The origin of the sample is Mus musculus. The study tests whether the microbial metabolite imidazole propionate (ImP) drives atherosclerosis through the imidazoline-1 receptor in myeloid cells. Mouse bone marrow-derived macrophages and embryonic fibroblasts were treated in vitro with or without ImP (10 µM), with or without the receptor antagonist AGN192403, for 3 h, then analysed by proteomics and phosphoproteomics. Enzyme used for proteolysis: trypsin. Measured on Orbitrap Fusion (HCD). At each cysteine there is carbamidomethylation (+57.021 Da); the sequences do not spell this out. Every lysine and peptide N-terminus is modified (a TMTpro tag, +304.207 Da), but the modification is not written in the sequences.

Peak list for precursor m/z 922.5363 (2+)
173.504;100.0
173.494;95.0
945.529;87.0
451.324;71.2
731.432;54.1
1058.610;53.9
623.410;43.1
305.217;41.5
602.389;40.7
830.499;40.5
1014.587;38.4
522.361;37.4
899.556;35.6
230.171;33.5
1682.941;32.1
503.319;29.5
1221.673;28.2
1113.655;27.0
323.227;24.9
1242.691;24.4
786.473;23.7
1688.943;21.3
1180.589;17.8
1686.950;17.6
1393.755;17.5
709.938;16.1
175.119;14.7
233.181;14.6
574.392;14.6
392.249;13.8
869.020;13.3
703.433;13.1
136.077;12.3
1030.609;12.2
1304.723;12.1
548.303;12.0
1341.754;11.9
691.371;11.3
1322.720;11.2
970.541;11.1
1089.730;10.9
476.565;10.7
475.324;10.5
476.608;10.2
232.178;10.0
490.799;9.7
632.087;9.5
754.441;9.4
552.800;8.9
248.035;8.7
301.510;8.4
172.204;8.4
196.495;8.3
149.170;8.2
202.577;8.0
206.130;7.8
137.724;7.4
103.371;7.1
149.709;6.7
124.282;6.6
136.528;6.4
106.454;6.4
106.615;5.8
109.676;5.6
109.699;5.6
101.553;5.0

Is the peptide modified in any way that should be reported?
No, none to report.

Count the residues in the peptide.
It contains 11 residues.

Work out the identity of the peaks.
ion	m/z
y1 +K	451.324
y2 +A	522.361
y3 +T	623.410
y4 +Y	786.473
y5 +L	899.556
y6 +D	1014.587
y7 +V	1113.655
y8 +E	1242.691
y9 +V	1341.754
b2 +PT	503.319
b3 +V	602.389
b4 +E	731.432
b5 +V	830.499
b6 +D	945.529
b7 +L	1058.610
b8 +Y	1221.673
b9 +T	1322.720
b10 +A	1393.755
b9-H2O	1304.723
a2	475.324
a3	574.392
a4	703.433
immonium Y	136.077
tag ion	305.217

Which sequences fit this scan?
PTVEVDLYTAK
Confidence: 0.99
Alternative assignments: n/a

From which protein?
Gamma-enolase (Eno2, P17183), residues 18 to 28; number of other genes with the same peptide: 2.

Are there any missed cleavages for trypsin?
No missed sites.